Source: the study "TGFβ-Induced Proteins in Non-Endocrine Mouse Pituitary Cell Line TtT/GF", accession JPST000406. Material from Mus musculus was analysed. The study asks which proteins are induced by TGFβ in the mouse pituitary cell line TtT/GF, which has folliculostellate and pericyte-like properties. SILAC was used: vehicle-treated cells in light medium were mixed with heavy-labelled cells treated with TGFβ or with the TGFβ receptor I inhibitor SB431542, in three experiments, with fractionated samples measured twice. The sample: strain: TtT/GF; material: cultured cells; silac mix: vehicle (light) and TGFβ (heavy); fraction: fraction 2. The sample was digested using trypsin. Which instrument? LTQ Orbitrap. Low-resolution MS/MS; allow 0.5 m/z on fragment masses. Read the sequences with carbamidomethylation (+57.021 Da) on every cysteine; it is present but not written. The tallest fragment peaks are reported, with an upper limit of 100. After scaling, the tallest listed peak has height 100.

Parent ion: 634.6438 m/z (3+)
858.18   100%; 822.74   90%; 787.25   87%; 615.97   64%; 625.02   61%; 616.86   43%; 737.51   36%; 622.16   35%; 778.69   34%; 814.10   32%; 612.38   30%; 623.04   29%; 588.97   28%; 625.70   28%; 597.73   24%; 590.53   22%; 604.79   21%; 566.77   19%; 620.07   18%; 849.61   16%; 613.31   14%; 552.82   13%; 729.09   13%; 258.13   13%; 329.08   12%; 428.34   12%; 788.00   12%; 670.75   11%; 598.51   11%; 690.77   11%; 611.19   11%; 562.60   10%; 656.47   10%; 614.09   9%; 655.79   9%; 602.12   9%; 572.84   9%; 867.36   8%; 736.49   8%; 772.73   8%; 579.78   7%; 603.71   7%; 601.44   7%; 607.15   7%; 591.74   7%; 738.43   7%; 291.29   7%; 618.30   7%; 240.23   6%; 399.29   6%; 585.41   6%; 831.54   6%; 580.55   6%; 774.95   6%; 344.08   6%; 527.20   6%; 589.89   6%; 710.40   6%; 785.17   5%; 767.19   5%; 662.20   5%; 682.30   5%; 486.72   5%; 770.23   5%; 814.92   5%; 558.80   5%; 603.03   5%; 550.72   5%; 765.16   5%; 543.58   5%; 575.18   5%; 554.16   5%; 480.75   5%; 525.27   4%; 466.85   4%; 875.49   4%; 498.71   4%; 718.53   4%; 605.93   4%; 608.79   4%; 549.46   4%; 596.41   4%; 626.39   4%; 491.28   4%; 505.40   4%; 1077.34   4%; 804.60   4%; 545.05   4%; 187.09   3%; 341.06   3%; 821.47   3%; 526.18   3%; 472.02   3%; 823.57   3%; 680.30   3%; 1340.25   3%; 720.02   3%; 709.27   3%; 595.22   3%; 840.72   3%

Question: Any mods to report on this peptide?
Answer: Yep: a heavy SILAC label on K6 and a heavy SILAC label on K18.

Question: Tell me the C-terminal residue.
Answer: Lysine, K.

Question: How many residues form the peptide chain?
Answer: The peptide is 18 residues long.

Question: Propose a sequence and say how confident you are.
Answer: DAAAVK[Label:13C(6)]PTENNEEESASK[Label:13C(6)]
Posterior probability: 99%

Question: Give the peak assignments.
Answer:
- y5, 527.20
- y6, 656.47
- y11^2, 622.16
- y12^2, 670.75
- y14^2, 787.25
- y15^2, 822.74
- y16^2, 858.18
- y16^3, 572.84
- b2, 187.09
- b3, 258.13
- b4, 329.08
- b5, 428.34
- b17^2, 875.49
- y13-18^2, 729.09
- y15-18^2, 814.10
- y16-18^2, 849.61

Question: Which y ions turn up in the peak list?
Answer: y5, y6, y11, y12, y14, y15 and y16.